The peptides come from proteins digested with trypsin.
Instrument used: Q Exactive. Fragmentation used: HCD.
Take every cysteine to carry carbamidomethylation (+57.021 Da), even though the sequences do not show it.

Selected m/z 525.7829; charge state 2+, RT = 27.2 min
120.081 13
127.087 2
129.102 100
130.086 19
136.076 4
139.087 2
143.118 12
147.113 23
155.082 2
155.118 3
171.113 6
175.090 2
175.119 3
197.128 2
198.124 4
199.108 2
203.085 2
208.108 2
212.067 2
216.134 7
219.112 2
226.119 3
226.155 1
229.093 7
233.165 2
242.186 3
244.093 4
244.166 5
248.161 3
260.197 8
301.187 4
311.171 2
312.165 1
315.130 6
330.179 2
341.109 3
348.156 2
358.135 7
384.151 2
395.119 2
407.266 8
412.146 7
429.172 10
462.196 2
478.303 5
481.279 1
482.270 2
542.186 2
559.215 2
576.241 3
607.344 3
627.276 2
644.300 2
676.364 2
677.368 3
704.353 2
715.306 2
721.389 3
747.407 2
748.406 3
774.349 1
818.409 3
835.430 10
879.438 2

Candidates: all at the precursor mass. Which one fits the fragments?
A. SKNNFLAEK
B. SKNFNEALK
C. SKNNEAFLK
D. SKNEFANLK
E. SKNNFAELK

Answer: C, SKNNEAFLK. The matched b and y ions number 7 for A, 7 for B, 11 for C, 7 for D and 8 for E.

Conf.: very strong, 99%
Fragment ions: 120.081: immonium F, 129.102: y1-H2O, 130.086: y1-NH3, 147.113: y1, 198.124: b2-H2O, 199.108: b2-NH3, 216.134: b2, 242.186: y2-H2O, 260.197: y2, 312.165: b3-H2O, 315.130: internal-NEA, 330.179: b3, 348.156: internal-EAF, 358.135: internal-NNE, 407.266: y3, 429.172: internal-NNEA, 462.196: internal-NEAF, 478.303: y4, 482.270: y8^2+, 607.344: y5, 627.276: b6-NH3, 644.300: b6, 721.389: y6, 774.349: b7-NH3, 818.409: y7-NH3, 835.430: y7